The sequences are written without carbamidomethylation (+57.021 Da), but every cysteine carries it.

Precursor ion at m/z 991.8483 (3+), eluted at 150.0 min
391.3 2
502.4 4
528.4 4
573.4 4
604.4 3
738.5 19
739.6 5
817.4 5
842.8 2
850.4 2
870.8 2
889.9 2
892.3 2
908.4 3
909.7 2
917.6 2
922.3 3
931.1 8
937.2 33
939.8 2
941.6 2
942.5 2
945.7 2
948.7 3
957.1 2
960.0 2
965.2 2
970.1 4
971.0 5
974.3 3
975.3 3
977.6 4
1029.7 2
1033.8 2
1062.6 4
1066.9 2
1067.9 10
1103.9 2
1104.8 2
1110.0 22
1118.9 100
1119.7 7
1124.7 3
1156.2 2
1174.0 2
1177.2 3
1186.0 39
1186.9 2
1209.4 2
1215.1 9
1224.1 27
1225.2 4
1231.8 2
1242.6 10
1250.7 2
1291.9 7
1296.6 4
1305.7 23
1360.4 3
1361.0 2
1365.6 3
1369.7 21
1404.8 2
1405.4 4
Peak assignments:
y4 528.4
y6 738.5
y10 1231.8
y20 2+ 1186.0
y21 2+ 1242.6
y23 2+ 1365.6
b5 604.4
b16 2+ 965.2
b17 2+ 1033.8
b19 2+ 1118.9
b21 2+ 1224.1
b23 2+ 1369.7
b24 2+ 1404.8
b24 3+ 937.2
b19-H2O 2+ 1110.0
b24-H2O 3+ 931.1
b21-H2O 2+ or b21-NH3 2+ 1215.1
y6 isotope 739.6
Proposed sequence: EDFVLPGYRDVPQLIWHGLPLYQAF - confident
Mods: none
Error: +0.2 ppm
Matched intensity: 67%
Backbone bonds with an ion: 10 of 24
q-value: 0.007
From protein: Pyruvate dehydrogenase E1 component subunit alpha (pdhA, P21881)
Position in protein: 98-122
Measured neutral mass: 2972.523 Da
Stretches of unproven order: E1-D2, F3-V4, P6-I15, G18-L19, P20-L21, Y22-Q23

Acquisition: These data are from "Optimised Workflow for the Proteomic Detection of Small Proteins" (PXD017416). Source organism: Bacillus subtilis subsp. subtilis str. 168. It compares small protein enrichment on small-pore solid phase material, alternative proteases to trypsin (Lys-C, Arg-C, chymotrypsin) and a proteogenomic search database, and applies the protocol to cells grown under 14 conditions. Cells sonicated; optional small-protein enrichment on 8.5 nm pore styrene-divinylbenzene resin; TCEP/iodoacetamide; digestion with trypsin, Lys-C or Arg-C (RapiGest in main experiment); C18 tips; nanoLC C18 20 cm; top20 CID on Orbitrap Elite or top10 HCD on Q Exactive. Protein digestion was performed with trypsin. Fragmented by CID. Fragment tolerance: 0.5 m/z.